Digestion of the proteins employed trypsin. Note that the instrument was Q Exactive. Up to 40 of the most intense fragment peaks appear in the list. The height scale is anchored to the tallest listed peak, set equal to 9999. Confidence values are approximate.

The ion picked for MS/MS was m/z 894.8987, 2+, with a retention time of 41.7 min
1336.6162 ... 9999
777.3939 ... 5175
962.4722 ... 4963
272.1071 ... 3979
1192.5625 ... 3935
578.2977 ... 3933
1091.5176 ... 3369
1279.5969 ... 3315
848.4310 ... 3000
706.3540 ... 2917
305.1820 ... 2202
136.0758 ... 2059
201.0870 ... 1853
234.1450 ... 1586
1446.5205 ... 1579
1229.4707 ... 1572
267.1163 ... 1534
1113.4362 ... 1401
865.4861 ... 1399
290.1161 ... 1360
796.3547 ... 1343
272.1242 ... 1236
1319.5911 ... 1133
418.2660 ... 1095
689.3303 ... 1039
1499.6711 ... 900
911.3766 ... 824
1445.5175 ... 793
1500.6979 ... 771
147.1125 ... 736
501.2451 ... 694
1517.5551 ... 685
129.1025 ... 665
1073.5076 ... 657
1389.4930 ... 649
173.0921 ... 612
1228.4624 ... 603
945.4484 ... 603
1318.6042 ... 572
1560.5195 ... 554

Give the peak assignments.
147.1125  y_1 +K
234.1450  y_2 +S
305.1820  y_3 +A
418.2660  y_4 +L
578.2977  y_5 +C[+57.0215]
706.3540  y_6 +Q
777.3939  y_7 +A
848.4310  y_8 +A
962.4722  y_9 +N
1091.5176  y_10 +E
1192.5625  y_11 +T
1279.5969  y_12 +S
1336.6162  y_13 +G
1499.6711  y_14 +Y
290.1161  b_3 +ASM
129.1025  y_1-H2O
689.3303  y_6-NH3
945.4484  y_9-NH3
1073.5076  y_10-H2O
1318.6042  y_13-H2O
1319.5911  y_13-NH3
272.1071  b_3-H2O
136.0758  imm(Y)

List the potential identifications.
ASMYGSTENAAQC[+57.0215]LASK 99%

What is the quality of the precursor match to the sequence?
Since the calculated m/z is 894.8982, the error works out to +0.6 ppm.

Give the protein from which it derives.
FprA family A-type flavoprotein (FUT82_13570, A0A0B7GWN0, Treponema phagedenis), residues 263 to 279.

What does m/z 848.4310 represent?
Peak at m/z 848.4310, assigned y_8: the last 8 residues (AAQCLASK), charge 1+.